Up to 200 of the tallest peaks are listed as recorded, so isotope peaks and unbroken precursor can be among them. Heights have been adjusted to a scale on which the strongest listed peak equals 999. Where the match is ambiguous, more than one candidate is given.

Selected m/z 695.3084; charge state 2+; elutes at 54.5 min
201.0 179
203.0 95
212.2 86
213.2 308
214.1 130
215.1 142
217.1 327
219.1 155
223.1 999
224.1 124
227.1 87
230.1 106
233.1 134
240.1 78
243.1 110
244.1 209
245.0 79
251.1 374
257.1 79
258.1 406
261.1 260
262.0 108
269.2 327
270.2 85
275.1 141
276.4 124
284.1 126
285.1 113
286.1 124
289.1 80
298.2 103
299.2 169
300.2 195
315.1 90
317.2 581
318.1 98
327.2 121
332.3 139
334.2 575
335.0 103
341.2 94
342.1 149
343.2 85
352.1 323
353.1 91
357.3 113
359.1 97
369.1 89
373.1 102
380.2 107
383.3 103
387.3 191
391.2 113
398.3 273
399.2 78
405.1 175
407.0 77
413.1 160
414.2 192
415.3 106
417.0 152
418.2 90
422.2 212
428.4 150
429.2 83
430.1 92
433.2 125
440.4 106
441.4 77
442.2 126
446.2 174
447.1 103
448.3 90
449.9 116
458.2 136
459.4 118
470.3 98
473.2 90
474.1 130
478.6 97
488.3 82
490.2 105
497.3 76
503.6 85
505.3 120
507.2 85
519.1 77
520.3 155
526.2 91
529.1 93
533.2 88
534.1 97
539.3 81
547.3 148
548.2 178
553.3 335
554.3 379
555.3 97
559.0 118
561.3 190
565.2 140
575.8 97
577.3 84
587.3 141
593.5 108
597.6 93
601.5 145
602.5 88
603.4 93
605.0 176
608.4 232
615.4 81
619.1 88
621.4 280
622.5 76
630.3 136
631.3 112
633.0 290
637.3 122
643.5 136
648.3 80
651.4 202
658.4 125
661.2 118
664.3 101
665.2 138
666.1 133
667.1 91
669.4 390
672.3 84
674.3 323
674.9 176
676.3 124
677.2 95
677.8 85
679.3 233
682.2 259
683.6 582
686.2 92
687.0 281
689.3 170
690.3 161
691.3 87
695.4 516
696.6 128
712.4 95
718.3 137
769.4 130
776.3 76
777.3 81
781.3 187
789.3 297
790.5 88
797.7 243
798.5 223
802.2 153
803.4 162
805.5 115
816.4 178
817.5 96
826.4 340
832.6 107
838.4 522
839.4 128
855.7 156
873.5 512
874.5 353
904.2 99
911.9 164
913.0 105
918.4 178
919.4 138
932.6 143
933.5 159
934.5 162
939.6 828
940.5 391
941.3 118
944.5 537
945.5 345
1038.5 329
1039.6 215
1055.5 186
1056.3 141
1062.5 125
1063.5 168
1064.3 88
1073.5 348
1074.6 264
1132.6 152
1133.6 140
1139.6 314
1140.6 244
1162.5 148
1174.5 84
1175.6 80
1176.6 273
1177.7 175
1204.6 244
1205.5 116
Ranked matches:
  NAMEAGFDGVEIH	0.99
Modifications: none; Chemical formula: C59H88N16O21S; Matched intensity: 17%; Specificity: one end was not made by the enzyme; Order not fixed by the main ion series: N1-A2, I12-H13
Peak labels:
b_3 317.2
y_9 944.5
y_8 873.5
y_6 669.4
y_5 554.3
y_2-H2O 251.1
y_8 isotope 874.5
y_10 1073.5
y_9 isotope 945.5
y_2 269.2
y_3 398.3
y_10 isotope 1074.6
y_11 1204.6
y_7 816.4
b_4 446.2
y_11 isotope 1205.5
y_5 isotope 555.3
y_7 isotope 817.5
y_3 isotope 399.2
y_4 497.3

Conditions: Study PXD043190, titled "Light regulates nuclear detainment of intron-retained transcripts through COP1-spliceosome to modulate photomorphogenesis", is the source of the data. Sample: Arabidopsis thaliana. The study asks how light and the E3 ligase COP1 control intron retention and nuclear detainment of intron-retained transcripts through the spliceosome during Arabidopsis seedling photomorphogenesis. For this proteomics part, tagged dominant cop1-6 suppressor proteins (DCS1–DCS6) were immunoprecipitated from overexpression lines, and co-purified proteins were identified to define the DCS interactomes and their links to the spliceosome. The sample: genotype: DCS5 overexpression (YFP tag); treatment: immunoprecipitation bait DCS5 (YFP tag). Digestion protease: trypsin. Spectra were recorded on Orbitrap Fusion using HCD fragmentation. MS2 resolution: low (0.5 m/z tolerance).